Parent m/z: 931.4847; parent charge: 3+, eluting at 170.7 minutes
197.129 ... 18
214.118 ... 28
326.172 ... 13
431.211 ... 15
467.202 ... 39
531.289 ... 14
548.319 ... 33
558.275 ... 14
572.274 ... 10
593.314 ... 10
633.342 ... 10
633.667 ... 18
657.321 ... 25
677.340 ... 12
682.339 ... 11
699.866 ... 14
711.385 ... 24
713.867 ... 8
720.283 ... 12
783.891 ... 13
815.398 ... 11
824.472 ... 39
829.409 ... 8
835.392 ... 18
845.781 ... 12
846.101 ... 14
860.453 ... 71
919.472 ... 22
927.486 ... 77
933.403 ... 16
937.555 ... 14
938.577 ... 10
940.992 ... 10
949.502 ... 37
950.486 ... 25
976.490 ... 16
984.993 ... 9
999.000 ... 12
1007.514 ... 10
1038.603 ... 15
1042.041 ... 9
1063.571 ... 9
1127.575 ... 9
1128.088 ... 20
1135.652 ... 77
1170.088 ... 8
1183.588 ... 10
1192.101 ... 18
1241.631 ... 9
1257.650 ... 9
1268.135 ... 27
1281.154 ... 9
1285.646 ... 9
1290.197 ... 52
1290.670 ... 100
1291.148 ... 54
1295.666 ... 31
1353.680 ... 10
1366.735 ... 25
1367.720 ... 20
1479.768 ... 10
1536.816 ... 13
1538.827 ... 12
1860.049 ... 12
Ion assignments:
* 1135.652 = y9
* 860.453 = y22³⁺
* 1290.197 = y22²⁺
* 824.472 = y6
* 548.319 = y4
* 1295.666 = y10
* 214.118 = b2
* 1366.735 = y11
* 711.385 = y5
* 1192.101 = y20²⁺
* 933.403 = b8
* 1038.603 = y8
* 531.289 = y4-NH3
* 937.555 = y7
* 326.172 = int. PVE
* 1536.816 = y13
* 1860.049 = y16
* 1479.768 = b14-H2O
* 1183.588 = y20-NH3²⁺
* 1063.571 = y18²⁺
* 1127.575 = y19²⁺
* 1241.631 = y21²⁺
* 1281.154 = y22-H2O²⁺
Rank 1: NVPVEQLDPLLGIAC(cam)PTILYPYLR with a potassium ion in place of a proton (+37.956 Da); the site is not settled (prob. 90%)
Protein's organism: Cupriavidus metallidurans

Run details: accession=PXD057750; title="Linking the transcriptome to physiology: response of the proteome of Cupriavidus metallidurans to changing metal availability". The sample was taken from Cupriavidus metallidurans CH34. Proteolysis was carried out with trypsin. The peptide ions were fragmented by HCD; the mass spectrometer was Orbitrap Exploris 480.